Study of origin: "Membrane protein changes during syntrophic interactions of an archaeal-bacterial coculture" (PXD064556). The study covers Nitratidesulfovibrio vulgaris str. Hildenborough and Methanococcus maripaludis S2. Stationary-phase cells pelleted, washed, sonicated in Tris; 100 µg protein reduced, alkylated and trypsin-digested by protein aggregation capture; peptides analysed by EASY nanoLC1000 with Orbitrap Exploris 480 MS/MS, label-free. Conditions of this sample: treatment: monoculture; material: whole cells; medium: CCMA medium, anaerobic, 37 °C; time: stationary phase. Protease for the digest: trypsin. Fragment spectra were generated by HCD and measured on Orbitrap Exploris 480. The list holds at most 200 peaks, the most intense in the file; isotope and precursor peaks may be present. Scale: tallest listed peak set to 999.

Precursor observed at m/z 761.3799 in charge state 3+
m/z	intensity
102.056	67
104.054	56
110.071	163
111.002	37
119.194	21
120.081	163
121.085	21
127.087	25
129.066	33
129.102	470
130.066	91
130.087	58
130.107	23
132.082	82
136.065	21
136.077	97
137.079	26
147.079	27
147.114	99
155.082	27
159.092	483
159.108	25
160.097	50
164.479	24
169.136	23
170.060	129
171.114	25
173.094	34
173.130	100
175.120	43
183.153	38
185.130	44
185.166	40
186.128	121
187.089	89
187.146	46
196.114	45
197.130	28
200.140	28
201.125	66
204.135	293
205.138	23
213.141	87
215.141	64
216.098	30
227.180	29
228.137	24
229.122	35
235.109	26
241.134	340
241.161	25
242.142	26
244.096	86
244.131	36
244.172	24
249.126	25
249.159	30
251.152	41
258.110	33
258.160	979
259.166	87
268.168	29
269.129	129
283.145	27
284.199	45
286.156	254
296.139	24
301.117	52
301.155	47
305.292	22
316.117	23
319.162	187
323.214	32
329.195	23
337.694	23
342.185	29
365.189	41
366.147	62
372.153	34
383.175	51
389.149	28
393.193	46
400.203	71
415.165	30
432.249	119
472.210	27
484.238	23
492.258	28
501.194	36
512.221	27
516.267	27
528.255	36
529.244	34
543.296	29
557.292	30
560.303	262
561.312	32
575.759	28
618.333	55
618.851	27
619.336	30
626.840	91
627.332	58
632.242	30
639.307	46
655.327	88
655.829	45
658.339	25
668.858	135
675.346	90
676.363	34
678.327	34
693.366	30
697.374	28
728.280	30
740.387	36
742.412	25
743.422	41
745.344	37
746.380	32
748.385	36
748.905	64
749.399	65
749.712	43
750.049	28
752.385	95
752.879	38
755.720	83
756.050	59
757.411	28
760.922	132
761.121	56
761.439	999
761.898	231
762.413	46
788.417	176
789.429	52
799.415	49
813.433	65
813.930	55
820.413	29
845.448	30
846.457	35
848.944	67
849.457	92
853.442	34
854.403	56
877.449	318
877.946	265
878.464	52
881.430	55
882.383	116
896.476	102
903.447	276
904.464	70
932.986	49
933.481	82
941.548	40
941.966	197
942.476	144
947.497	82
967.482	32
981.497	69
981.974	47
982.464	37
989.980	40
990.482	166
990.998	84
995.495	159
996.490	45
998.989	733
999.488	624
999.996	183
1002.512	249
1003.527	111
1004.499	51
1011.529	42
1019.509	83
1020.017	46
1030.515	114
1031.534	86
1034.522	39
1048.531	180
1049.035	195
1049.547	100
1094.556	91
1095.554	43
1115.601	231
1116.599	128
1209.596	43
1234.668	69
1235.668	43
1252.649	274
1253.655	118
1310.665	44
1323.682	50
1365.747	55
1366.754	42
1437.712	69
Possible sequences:
#1 WVNEGAEMLHLVDLDGALDGK | very high
Molecular formula: C100H156N26O33S | Mass error: +5.7 ppm | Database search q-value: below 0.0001 | Source protein: 1-(5-phosphoribosyl)-5-[(5-phosphoribosylamino)methylideneamino] imidazole-4-carboxamide isomerase (hisA, P62357) | Protein positions: 39-59 | Observed mass: 2281.118 Da | Order not fixed by the main ion series: G16-A17
Annotation: imm. E (102.056) | imm. M (104.054) | imm. H (110.071) | GA internal (129.066) | y1-18 (129.102) | y1-17 (130.087) | y1-18+i (130.107) | y1 (147.114) | imm. W (159.092) | imm. W+i (160.097) | AL internal (185.130) | DL-28 internal (201.125) | y2 (204.135) | y2+i (205.138) | NE-28 internal (216.098) | DL internal (229.122) | NE internal (244.096) | LH internal (251.152) | EGA internal (258.110) | a2 (258.160) | a2+i (259.166) | b2 (286.156) | NEG internal (301.117) | y3-18 (301.155) | y3 (319.162) | NEGA internal (372.153) | b3-17 (383.175) | GAEM internal (389.149) | b3 (400.203) | y4 (432.249) | b4-17 (512.221) | b4 (529.244) | y6 (560.303) | b10-17^2 (575.759) | y12^2 (626.840) | y7 (675.346) | y14-17^2 (740.387) | y14^2 (748.905) | y8 (788.417) | y15^2 (813.433) | y15^2+i (813.930) | y16^2 (848.944) | y17^2 (877.449) | y17^2+i (877.946) | b16-18^2 (881.430) | y9 (903.447) | y18^2 (941.966) | y18^2+i (942.476) | y19-18^2 (989.980) | y19-17^2 (990.482) | y19^2 (998.989) | y19^2+i (999.488) | y19^2+2i (999.996) | y10 (1002.512) | y20^2 (1048.531) | y20^2+i (1049.035) | y11 (1115.601) | y11+i (1116.599) | y12-18 (1234.668) | y12-18+i (1235.668) | y12 (1252.649) | y12+i (1253.655) | y13 (1365.747) | y13+i (1366.754)